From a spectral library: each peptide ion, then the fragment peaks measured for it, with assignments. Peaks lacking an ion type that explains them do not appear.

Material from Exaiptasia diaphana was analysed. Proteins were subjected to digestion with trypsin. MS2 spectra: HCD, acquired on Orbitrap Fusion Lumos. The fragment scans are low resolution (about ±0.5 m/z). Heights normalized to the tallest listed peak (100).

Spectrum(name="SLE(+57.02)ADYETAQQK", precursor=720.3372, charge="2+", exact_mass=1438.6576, msms=[
    (136.10, 29, "Y immonium"),
    (147.07, 24, "y1"),
    (173.08, 100, "a2"),
    (201.01, 24, "b2"),
    (257.02, 15, "y2-H2O"),
    (275.17, 19, "y2"),
    (359.26, 12, "a3"),
    (385.15, 16, "y3-H2O"),
    (386.14, 24, "y3-NH3"),
    (387.14, 43, "b3"),
    (388.14, 12, "b3+i"),
    (403.20, 14, "y3"),
    (457.19, 13, "y4-NH3"),
    (458.24, 18, "b4"),
    (474.22, 26, "y4"),
    (475.26, 11, "y4+i"),
    (527.24, 11, "y9^2"),
    (573.21, 12, "b5"),
    (575.29, 43, "y5"),
    (576.20, 15, "y5+i"),
    (620.28, 13, "y10^2"),
    (687.25, 12, "y6-NH3"),
    (704.30, 31, "y6"),
    (711.52, 22, "prec-H2O^2"),
    (867.35, 38, "y7"),
    (868.40, 20, "y7+i"),
    (982.31, 68, "y8"),
    (983.32, 35, "y8+i"),
    (1036.31, 12, "y9-NH3"),
    (1053.40, 96, "y9"),
    (1054.37, 56, "y9+i"),
    (1239.35, 26, "y10"),
    (1240.37, 17, "y10+i")
])
Probability correct: 85%